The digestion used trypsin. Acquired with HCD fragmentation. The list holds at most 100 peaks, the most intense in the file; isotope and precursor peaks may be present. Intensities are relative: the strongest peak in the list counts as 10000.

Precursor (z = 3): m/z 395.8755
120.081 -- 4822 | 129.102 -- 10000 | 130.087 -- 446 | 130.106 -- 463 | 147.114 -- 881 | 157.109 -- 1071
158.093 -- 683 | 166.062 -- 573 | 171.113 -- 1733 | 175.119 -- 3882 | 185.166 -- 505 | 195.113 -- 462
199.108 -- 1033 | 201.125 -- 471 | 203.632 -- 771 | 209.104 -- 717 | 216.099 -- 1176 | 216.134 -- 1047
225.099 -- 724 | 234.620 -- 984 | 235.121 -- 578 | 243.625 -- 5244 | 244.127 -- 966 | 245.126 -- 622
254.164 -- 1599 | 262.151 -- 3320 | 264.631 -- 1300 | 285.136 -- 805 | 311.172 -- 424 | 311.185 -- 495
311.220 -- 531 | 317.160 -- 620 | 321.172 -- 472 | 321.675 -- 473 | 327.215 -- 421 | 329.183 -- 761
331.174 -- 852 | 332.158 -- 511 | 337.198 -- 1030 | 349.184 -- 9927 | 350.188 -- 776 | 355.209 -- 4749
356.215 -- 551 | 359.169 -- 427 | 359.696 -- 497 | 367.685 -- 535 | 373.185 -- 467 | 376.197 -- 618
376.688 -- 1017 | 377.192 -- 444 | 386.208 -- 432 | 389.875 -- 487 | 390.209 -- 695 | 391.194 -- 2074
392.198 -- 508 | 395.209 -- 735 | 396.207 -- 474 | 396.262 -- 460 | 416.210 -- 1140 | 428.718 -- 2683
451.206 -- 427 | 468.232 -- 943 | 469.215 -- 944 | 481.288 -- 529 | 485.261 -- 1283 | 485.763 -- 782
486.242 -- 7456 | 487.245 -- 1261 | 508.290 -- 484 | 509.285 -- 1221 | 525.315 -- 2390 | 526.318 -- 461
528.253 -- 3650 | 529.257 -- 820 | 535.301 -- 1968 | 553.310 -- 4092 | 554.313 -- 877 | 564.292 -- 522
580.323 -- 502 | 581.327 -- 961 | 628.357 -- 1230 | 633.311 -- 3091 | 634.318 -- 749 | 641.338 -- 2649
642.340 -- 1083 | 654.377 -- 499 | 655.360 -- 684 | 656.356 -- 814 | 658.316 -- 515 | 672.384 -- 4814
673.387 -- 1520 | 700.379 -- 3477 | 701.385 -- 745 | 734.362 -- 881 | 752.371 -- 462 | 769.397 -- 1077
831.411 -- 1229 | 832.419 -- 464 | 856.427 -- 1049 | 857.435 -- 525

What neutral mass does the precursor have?
1184.605 Da, i.e. (m/z − 1.00728) × 3.

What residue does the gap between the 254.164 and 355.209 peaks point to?
Gap of 101.045 observed, consistent with residue mass 101.048 for threonine (T).

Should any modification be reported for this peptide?
No, nothing to report.

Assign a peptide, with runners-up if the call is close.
{"RPTPTFHSSR": "near certain, 99%"}

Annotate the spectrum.
175.119 (y1), 262.151 (y2), 349.184 (y3), 486.242 (y4), 243.625 (y4^2), 633.311 (y5), 317.160 (y5^2), 734.362 (y6), 367.685 (y6^2), 831.411 (y7), 416.210 (y7^2), 254.164 (b2), 355.209 (b3), 553.310 (b5), 700.379 (b6), 157.109 (y1-H2O), 158.093 (y1-NH3), 245.126 (y2-NH3), 331.174 (y3-H2O), 332.158 (y3-NH3), 468.232 (y4-H2O), 469.215 (y4-NH3), 234.620 (y4-H2O^2), 359.169 (y6-NH3^2), 337.198 (b3-H2O), 535.301 (b5-H2O), 327.215 (a3), 525.315 (a5), 672.384 (a6), 389.875 (precursor-H2O^3), 171.113 (int. PT-CO), 199.108 (int. PT), 225.099 (int. HS), 285.136 (int. FH), 120.081 (imm F), 235.121 (y4-H2O^2 M+1), 244.127 (y4^2 M+1), 350.188 (y3 M+1), 356.215 (b3 M+1), 390.209 (precursor-H2O^3 M+1), 487.245 (y4 M+1), 526.318 (a5 M+1), 554.313 (b5 M+1), 634.318 (y5 M+1), 673.387 (a6 M+1), 701.385 (b6 M+1), 832.419 (y7 M+1)

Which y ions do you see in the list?
y1, y2, y3, y4, y5, y6 and y7.

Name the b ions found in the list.
b2, b3, b5 and b6.